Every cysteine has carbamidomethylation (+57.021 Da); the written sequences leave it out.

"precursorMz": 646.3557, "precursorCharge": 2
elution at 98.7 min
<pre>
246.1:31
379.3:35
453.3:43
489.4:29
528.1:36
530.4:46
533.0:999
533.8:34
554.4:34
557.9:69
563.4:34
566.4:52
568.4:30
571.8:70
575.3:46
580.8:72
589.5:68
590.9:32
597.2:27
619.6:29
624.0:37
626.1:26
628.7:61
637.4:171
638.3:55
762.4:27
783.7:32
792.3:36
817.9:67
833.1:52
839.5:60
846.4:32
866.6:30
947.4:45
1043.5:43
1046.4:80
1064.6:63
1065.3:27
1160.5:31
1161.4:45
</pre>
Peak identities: y5 at 566.4 | y10 at 1064.6 | y10^2 at 533.0 | y11^2 at 589.5 | b6 at 568.4 | y10-H2O at 1046.4 | p-H2O^2 at 637.4
Possible sequences:
1. GGLPQN(+0.98)ASLIAHL (fairly high, 85%)
2. GGLPQ(+0.98)NASLIAHL (very low, 5%)
Same sequence; the site is what is uncertain.
Modifications: deamidation on N6; Elemental formula: C57H94N16O18; Precursor error: +2.8 ppm; Intensity explained: 52%; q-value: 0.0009; From protein: Hyaluronidase-1 (HYAL1, Q12794); Position in protein: 94-106; Organism: Homo sapiens; Observed mass: 1290.697 Da; Order not shown by the fragments: P4-N6, A7-S8, L9-L13

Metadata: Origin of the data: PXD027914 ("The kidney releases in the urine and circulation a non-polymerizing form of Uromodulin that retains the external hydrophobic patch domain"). Taxon: Homo sapiens. Sample conditions: method: Orbitrap Fusion Lumos, chymotrypsin digest, CID. Digestion was done with chymotrypsin. Ions fragmented via CID. Fragments were measured at unit resolution, so match them within 0.5 m/z.